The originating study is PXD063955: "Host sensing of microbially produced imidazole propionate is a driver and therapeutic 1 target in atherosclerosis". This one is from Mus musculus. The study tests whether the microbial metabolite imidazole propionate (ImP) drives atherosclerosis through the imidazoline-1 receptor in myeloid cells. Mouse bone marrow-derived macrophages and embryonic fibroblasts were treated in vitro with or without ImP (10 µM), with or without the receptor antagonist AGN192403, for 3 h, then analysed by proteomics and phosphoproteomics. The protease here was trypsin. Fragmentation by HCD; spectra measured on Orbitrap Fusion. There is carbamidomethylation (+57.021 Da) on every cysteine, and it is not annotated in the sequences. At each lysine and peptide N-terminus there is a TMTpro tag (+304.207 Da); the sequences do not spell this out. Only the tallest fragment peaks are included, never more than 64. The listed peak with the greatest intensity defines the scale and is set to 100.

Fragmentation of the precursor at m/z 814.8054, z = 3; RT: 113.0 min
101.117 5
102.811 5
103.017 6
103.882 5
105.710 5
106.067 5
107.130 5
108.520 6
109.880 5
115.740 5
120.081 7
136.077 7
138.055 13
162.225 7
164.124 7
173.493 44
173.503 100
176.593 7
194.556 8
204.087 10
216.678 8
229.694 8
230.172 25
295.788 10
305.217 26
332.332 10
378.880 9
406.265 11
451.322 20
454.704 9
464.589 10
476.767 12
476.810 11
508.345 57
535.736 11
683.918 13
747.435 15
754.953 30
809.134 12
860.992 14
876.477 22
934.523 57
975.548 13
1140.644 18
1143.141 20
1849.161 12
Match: TQNVEVTKPDVDGK
Estimated confidence: confident
Other candidates: none
PTMs: only the fixed ones | Elemental formula: C88[13C]21H183N21[15N]6O34 | Theoretical neutral mass: 2441.3947 Da | Mass error: -0.2 ppm | Explained intensity: 40% | Backbone bonds with an ion: 9 of 13 | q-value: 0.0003 | Protein match: CD2-associated protein (Cd2ap, Q9JLQ0) | Location: 254-267 | Observed mass: 2441.394 Da | Residues whose order the peaks leave open: Q2-V4, P9-D10, V11-D12
Fragment matches: 305.217 is whole tag | 406.265 is b(1) | 451.322 is y(1) | 508.345 is y(2) | 683.918 is y(7)++ | 747.435 is b(4) | 754.953 is b(8)++ | 809.134 is parent-NH3+++ | 860.992 is b(10)++ | 876.477 is b(5) | 934.523 is y(6) | 975.548 is b(6)